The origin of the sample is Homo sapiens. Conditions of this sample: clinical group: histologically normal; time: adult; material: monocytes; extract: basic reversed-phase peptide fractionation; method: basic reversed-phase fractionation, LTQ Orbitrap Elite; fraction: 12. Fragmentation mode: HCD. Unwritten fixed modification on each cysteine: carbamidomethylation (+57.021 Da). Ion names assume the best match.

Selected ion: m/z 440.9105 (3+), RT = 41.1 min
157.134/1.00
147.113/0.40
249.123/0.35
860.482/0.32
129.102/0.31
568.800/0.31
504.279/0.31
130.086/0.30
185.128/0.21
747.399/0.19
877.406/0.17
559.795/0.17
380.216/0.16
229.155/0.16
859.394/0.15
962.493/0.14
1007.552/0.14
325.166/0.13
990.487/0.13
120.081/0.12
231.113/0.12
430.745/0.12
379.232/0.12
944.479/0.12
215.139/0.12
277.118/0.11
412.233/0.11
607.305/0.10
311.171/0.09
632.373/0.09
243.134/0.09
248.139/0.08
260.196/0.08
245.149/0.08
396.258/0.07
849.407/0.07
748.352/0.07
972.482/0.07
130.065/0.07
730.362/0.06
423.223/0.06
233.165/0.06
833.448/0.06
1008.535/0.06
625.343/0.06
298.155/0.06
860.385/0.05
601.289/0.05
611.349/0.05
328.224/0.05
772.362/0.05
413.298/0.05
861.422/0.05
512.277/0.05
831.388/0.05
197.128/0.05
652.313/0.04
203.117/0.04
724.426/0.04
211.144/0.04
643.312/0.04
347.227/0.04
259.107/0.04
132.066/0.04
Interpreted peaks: imm(F) 120.08, y(1)-18 129.10, y(1)-17 130.09, y(1) 147.11, a(2) 157.13, b(2) 185.13, int LE-28 215.14, int LE 243.13, int EF-28 249.12, int EF-18 259.11, y(2) 260.20, int EF 277.12, y(3) 347.23, y(7)^2+ 430.75, y(8)^2+ 504.28, y(9)-18^2+ 559.80, y(9)^2+ 568.80, y(10)^2+ 625.34, y(5) 632.37, y(6) 747.40, y(7) 860.48, y(8) 1007.55
Candidate sequences:
#1 ALEFLDRESIK: high
Formula: C59H97N15O19; Explained intensity: 59%; Observed mass: 1319.710 Da